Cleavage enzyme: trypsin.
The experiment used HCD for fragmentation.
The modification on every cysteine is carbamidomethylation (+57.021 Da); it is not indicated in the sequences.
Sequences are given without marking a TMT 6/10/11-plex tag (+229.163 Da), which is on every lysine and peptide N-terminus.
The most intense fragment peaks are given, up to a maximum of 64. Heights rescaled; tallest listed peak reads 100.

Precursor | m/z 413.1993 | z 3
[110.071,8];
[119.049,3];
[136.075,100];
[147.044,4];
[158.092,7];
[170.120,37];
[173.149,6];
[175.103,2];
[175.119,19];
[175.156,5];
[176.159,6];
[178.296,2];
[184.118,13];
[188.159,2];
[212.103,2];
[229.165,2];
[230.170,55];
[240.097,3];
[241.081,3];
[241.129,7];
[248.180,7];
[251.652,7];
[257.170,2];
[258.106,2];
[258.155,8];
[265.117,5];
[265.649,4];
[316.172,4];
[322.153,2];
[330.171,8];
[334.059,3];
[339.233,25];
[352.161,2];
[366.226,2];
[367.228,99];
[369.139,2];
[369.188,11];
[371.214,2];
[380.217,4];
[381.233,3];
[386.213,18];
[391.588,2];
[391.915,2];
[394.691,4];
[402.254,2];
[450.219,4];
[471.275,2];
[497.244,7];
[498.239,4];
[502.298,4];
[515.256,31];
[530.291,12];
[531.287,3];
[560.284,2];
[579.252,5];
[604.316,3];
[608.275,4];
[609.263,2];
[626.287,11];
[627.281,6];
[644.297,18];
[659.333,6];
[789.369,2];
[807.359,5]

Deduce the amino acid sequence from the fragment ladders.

Precursor neutral mass is 1236.576 Da (m/z 413.1993, charge state 3+).

y ions in order from the C-terminus, measured from water plus a proton (19.018):
y1 175.119: +156.101 = R
y2 322.153: +147.034 = M(+15.99)
y4 579.252: +257.099 = possibly A + W, or C(+57.02) + P, or E + Q
End of the y ladder to MH+: 658.33 = unidentified residues

From the N-terminus, the b series, with one proton (1.007) as its origin:
b1 367.228: +366.221 = H with the terminal +229.16
b2 530.291: +163.063 = Y
b3 659.333: +129.042 = E

What the steps support is HYE[257.099]M(+15.99)R; they leave the rest open.

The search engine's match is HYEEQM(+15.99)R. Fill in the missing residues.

Gap 257.099 -> EQ (257.101)
Total: 1236.576 Da calculated, 1236.576 Da from the precursor.

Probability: 99%
Fragment assignments:
175.119,y1
322.153,y2
579.252,y4
367.228,b1
184.118,b1^2
530.291,b2
265.649,b2^2
659.333,b3
330.171,b3^2
394.691,b4^2
158.092,y1-NH3
258.155,y2-CH4SO
386.213,y3-CH4SO
515.256,y4-CH4SO
644.297,y5-CH4SO
807.359,y6-CH4SO
339.233,a1
502.298,a2
240.097,internal EQ-H2O
258.106,internal EQ
110.071,imm. H
136.075,imm. Y
230.170,cleaved tag